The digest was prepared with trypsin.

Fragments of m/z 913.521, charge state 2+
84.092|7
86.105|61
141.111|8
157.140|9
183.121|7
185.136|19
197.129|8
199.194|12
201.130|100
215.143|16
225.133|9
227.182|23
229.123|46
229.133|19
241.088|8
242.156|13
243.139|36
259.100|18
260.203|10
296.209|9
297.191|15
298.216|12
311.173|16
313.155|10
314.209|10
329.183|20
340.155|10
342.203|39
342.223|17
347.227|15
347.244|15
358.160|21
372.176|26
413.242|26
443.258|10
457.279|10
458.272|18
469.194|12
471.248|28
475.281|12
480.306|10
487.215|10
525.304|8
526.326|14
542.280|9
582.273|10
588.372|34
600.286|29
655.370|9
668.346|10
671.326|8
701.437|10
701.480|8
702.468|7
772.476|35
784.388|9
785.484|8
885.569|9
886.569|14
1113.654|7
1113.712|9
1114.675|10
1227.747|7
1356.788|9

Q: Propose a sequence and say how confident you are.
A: DLLEEIDLIALLQSLK [near certain]

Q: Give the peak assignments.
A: a2 201.130, b2 229.123, y2 260.203, int. LIA 298.216, int. LQS-H2O 311.173, a3 314.209, int. LQS 329.183, int. EID-H2O 340.155, b3 342.203, y3 347.227, int. EID 358.160, int. LEE 372.176, int. DLIA 413.242, y4-H2O 457.279, y4-NH3 458.272, b4 471.248, y4 475.281, b5-H2O 582.273, y5 588.372, b5 600.286, y6 701.437, y7 772.476, y8 885.569, y10 1113.712

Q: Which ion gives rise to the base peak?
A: m/z: 201.130 | Ion: a2 | Description: the first 2 residues (DL), charge 1+, minus CO

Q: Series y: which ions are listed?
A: y2, y3, y4, y5, y6, y7, y8 and y10.

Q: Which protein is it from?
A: Multifunctional fusion protein (rpoB, A0A387LBH5, Helicobacter pylori), residues 1576 to 1591 (other genes whose proteins hold it: 1).

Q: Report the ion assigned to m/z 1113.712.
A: The identity of the m/z 1113.712 peak is y10: the last 10 residues (DLIALLQSLK), charge 1+.